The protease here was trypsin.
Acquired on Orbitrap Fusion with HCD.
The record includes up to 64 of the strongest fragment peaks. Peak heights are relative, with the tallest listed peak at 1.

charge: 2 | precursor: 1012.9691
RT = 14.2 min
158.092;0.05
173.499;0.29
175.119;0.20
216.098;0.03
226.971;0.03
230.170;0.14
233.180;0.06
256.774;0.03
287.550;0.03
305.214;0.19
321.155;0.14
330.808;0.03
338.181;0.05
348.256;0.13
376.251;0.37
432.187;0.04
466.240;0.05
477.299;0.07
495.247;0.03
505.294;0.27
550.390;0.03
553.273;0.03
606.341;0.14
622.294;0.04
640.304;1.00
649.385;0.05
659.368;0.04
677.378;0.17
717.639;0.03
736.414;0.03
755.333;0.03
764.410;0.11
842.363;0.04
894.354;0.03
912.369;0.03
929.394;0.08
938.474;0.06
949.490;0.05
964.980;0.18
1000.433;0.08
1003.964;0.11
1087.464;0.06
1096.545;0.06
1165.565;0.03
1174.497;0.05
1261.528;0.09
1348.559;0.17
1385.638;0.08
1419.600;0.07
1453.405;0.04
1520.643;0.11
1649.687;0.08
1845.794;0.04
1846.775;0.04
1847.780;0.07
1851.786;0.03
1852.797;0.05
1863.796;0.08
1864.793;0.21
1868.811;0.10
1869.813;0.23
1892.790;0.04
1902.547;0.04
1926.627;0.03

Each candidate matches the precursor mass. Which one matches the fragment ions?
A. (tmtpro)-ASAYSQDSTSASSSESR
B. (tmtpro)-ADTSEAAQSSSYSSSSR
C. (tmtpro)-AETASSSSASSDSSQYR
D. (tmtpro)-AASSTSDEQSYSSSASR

Option C: (tmtpro)-AETASSSSASSDSSQYR.

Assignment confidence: almost certain
Ion assignments:
| m/z | ion |
|---|---|
| 158.092 | y1-NH3 |
| 175.119 | y1 |
| 216.098 | internal-SQ |
| 305.214 | intact tag |
| 321.155 | y2-NH3 |
| 338.181 | y2 |
| 348.256 | a1 |
| 376.251 | b1 |
| 466.240 | y3 |
| 477.299 | a2 |
| 505.294 | b2 |
| 553.273 | y4 |
| 606.341 | b3 |
| 622.294 | y5-H2O |
| 640.304 | y5 |
| 649.385 | a4 |
| 659.368 | b4-H2O |
| 677.378 | b4 |
| 736.414 | a5 |
| 755.333 | y6 |
| 764.410 | b5 |
| 842.363 | y7 |
| 912.369 | y8-NH3 |
| 929.394 | y8 |
| 938.474 | b7 |
| 1000.433 | y9 |
| 1003.964 | precursor-H2O²⁺ |
| 1087.464 | y10 |
| 1096.545 | b9 |
| 1165.565 | b10-H2O |
| 1174.497 | y11 |
| 1261.528 | y12 |
| 1348.559 | y13 |
| 1385.638 | b12 |
| 1419.600 | y14 |
| 1520.643 | y15 |
| 1649.687 | y16 |